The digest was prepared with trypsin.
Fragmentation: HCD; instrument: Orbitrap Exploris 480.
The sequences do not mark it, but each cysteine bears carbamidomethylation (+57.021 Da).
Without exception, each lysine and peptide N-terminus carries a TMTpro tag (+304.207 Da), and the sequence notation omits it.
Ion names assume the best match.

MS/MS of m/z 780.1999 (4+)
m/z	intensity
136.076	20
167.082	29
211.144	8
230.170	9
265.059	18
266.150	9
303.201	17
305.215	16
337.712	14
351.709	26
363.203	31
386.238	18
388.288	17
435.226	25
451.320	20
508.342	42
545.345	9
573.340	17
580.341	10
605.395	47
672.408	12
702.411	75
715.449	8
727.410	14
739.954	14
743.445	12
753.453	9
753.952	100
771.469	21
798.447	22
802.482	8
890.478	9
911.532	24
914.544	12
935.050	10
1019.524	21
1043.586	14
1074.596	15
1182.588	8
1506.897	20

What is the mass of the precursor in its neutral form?
M = (m/z − 1.00728) × 4 = 3116.770 Da.

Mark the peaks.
[(136.076, "imm Y"), (211.144, "internal PL"), (265.059, "internal PS(ph)"), (266.150, "internal PPA"), (303.201, "y3++"), (305.215, "cleaved tag"), (337.712, "y4-H3PO4++"), (363.203, "internal PPPA"), (386.238, "y5-H3PO4++"), (435.226, "y5++"), (451.320, "y1"), (508.342, "y2"), (573.340, "internal PPPAPL"), (580.341, "b3"), (605.395, "y3"), (727.410, "b4"), (753.952, "b8++"), (771.469, "y5-H3PO4"), (798.447, "b5"), (802.482, "b9++"), (911.532, "b6"), (935.050, "b12++"), (1074.596, "b7"), (1506.897, "b8")]

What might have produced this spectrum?
#1 FGAFALYKPPPAPLVAPS(ph)PGK, 99%